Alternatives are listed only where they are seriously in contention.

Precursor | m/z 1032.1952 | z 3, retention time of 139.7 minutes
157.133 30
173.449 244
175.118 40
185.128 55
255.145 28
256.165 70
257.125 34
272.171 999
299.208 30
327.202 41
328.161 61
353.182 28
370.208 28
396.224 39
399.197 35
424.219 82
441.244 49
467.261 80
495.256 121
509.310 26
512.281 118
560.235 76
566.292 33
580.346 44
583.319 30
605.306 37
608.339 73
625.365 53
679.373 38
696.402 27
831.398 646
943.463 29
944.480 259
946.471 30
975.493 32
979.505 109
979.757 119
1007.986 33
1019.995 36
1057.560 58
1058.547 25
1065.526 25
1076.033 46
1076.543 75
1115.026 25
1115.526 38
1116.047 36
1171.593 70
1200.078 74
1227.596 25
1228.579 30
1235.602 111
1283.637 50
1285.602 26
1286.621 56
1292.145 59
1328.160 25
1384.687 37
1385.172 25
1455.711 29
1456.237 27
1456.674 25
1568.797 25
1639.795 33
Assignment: LAAANAIAGLVDEKDLNEDNILPEAFDPR (very high)
Modified residues: none
Cleavages seen: 18 of 28
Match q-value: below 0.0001
Observed mass: 3093.564 Da
Stretches of unproven order: L1-A2, G9-L10, V11-D12, K14-E18, P23-E24, A25-D27
Assigned peaks: 157.13 = a2 | 175.12 = y1 | 185.13 = b2 | 255.15 = y2-NH3 | 256.17 = b3 | 257.13 = internal AAN | 272.17 = y2 | 299.21 = a4 | 327.20 = b4 | 328.16 = internal AAAN | 370.21 = internal ANAI | 424.22 = b5-NH3 | 441.24 = b5 | 495.26 = b6-NH3 | 512.28 = b6 | 560.24 = internal PEAFD | 605.31 = y5 | 608.34 = b7-NH3 | 625.37 = b7 | 679.37 = b8-NH3 | 696.40 = b8 | 831.40 = y7 | 943.46 = y16(2+) | 944.48 = y8 | 1007.99 = y17(2+) | 1057.56 = y9 | 1076.03 = b21(2+) | 1076.54 = b21(2+) 13C | 1115.03 = y19(2+) | 1115.53 = y19(2+) 13C | 1171.59 = y10 | 1200.08 = y21(2+) | 1235.60 = y22(2+) | 1283.64 = y23-NH3(2+) | 1286.62 = y11 | 1292.15 = y23(2+) | 1384.69 = y25(2+) | 1455.71 = y27(2+)

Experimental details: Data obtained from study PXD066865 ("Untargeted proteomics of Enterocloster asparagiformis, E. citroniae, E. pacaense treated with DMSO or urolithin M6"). Anaerobic cultures treated 4 h with 50 µM urolithin M6 or DMSO; cells pelleted, PBS-washed, sonicated in Tris/NaCl lysis buffer with protease inhibitors; soluble proteins analysed by untargeted LC-MS/MS on an Orbitrap Fusion. Experimental condition: material: cell lysate; treatment: vehicle (DMSO); time: 4 h. Digested with trypsin. Mass spectrometer: Orbitrap Fusion.